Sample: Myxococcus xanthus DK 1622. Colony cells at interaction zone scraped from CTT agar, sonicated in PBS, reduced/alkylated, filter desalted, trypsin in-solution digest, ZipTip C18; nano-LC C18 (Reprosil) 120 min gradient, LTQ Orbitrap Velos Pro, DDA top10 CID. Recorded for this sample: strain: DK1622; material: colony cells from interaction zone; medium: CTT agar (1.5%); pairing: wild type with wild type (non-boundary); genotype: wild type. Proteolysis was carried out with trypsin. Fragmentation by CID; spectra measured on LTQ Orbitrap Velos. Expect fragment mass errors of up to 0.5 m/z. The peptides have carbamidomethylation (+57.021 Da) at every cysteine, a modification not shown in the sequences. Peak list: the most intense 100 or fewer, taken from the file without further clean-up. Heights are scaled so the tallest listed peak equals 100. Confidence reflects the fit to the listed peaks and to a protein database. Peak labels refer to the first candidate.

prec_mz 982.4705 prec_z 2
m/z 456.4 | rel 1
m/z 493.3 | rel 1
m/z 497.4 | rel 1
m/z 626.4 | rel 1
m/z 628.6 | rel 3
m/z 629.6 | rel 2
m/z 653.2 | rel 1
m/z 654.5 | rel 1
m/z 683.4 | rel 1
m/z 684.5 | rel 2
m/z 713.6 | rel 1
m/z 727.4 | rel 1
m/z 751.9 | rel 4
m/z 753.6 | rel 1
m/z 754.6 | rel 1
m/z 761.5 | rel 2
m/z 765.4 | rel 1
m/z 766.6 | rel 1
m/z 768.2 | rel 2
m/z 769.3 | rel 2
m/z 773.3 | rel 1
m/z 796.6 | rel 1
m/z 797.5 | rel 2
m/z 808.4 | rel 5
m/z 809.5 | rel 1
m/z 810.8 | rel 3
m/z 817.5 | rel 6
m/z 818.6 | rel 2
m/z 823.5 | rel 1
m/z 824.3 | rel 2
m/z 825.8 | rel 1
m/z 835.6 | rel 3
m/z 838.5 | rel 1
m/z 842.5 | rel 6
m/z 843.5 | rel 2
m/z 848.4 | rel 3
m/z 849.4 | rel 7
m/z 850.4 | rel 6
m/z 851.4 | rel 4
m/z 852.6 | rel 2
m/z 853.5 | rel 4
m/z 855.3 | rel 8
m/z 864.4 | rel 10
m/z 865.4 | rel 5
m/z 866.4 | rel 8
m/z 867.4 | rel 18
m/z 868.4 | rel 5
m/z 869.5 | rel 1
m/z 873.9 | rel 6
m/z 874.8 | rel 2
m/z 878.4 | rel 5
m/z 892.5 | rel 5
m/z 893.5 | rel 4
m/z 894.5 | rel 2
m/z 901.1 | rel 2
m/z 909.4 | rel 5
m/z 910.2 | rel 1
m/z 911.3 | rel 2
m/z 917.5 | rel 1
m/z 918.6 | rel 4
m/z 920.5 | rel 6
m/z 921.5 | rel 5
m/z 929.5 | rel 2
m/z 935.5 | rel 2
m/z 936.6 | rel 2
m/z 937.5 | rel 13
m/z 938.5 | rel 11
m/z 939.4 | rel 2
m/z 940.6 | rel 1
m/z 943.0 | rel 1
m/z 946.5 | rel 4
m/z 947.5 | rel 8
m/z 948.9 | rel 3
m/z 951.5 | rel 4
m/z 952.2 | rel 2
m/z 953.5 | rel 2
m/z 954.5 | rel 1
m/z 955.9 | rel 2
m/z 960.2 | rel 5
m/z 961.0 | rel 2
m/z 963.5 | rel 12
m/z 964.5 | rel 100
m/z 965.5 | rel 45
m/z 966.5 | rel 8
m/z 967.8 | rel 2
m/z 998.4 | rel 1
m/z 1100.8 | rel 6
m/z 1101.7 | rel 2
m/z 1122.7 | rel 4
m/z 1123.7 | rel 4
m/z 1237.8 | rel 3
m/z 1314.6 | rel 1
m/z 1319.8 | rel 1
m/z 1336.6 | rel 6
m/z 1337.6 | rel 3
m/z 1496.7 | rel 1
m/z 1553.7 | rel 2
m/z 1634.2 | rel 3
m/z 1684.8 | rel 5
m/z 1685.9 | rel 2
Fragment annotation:
m/z 628.6: y(6)
m/z 1100.8: y(11)
m/z 1237.8: y(12)
m/z 1684.8: y(16)
m/z 878.4: y(17)(2+)
m/z 864.4: b(8)
m/z 629.6: y(6)+i
m/z 865.4: b(8)+i
m/z 1101.7: y(11)+i
m/z 1685.9: y(16)+i
Candidate: AHAMGCVDGVTTNPSLLAK and a sodium ion in place of a proton (+21.982 Da), position not fixed by the fragments
Confidence in the match: good
Taxon: Myxococcus xanthus
Precursor neutral mass: 1962.926 Da